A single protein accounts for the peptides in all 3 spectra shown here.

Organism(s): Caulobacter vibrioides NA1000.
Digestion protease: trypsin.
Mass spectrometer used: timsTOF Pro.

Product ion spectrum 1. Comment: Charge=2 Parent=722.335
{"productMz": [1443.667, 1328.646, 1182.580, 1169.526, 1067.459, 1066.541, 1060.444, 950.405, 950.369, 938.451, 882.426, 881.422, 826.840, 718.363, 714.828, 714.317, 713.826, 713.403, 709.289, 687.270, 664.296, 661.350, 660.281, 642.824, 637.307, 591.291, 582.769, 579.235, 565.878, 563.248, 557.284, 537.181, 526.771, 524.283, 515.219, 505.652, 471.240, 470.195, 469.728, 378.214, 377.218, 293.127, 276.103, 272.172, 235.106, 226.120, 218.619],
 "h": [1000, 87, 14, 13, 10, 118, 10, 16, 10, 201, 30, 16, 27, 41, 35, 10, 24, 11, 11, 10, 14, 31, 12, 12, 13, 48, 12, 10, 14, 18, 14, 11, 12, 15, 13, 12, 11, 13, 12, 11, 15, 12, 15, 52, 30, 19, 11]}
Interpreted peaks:
1443.667: precursor
938.451: y(8)
1066.541: y(9)
1328.646: y(11)
591.291: y(10)^2
718.363: y(6)
661.350: y(5)
235.106: a(2)
713.826: precursor-NH3^2
563.248: b(5)
881.422: y(7)
377.218: y(3)
524.283: y(4)
469.728: y(8)^2
582.769: y(10)-NH3^2
709.289: b(6)-NH3
1067.459: b(9)
Shortlist:
1. DFDKGYGHFTTR, 99%

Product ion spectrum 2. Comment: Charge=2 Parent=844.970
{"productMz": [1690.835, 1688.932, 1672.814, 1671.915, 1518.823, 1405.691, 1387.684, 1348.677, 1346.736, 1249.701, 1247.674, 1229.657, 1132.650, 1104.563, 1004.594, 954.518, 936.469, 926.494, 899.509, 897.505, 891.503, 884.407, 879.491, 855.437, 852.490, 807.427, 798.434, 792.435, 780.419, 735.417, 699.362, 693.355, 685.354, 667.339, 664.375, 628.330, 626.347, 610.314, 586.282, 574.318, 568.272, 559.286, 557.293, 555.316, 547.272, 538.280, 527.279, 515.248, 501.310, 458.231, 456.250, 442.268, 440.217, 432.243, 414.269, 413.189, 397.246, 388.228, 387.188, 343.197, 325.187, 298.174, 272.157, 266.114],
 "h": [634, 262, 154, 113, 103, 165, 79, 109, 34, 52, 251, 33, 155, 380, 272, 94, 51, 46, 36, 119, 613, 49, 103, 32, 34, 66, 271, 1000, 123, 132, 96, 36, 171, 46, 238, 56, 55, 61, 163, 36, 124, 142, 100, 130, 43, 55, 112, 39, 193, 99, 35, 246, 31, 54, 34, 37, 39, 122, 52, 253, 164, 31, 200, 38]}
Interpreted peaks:
792.435: y(7)
891.503: y(8)
1004.594: y(9)
798.434: b(8)
1688.932: precursor
343.197: b(4)
1247.674: y(11)
442.268: b(5)
664.375: y(5)
272.157: b(3)
501.310: y(4)
685.354: b(7)
325.187: b(4)-H2O
1132.650: y(10)
735.417: y(6)
780.419: b(8)-H2O
388.228: y(3)
897.505: b(9)
1518.823: y(14)
879.491: b(9)-H2O
557.293: b(6)
954.518: b(10)
387.188: TAVD internal
667.339: b(7)-H2O
414.269: a(5)
1346.736: y(12)
1229.657: y(11)-H2O
Shortlist:
1. VATAVDQLVGAYLNVR, 99%
Probable second peptide in the scan: VGEGPFPAELFDEVGK (2+), giving y(4) 432.243, b(5) 440.217, y(5) 547.272, y(7) 807.427, y(8) 936.469, y(12) 1348.677, y(13) 1405.691

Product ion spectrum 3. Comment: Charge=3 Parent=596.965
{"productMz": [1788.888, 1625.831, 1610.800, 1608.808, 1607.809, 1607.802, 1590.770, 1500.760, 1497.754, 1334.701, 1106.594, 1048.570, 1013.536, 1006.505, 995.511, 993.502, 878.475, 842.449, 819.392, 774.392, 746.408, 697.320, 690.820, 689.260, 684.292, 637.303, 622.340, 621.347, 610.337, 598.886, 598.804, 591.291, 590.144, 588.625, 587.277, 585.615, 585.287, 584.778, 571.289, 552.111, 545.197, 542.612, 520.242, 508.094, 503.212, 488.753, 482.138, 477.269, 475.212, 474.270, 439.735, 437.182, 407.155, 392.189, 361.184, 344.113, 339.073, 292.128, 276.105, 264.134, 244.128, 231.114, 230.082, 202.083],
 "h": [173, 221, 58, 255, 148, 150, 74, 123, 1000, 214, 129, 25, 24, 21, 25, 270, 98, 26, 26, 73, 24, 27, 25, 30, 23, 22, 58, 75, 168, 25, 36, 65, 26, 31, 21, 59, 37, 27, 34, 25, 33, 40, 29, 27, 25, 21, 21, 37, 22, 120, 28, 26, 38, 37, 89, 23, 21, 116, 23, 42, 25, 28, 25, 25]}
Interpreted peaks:
1497.754: y(12)
993.502: y(8)
1608.808: y(13)-NH3
1625.831: y(13)
1334.701: y(11)
1788.888: precursor
610.337: y(10)^2
1607.809: y(13)-H2O
1106.594: y(9)
474.270: y(4)
292.128: b(2)
878.475: y(7)
361.184: y(3)
621.347: y(5)
591.291: precursor-NH3^3
264.134: a(2)
542.612: y(13)^3
407.155: QYD internal
520.242: QYDL internal
439.735: y(7)^2
584.778: b(9)^2
437.182: b(3)-H2O
244.128: DK internal
Shortlist:
1. YQYDLIDKEFLADR, 99%

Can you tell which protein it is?
Sulfite reductase, beta subunit (cysI, A0A0H3C5T3).

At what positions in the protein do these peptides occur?
YQYDLIDKEFLADR (2-15), DFDKGYGHFTTR (77-88), VATAVDQLVGAYLNVR (510-525).

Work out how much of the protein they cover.
42/552 residues (8%).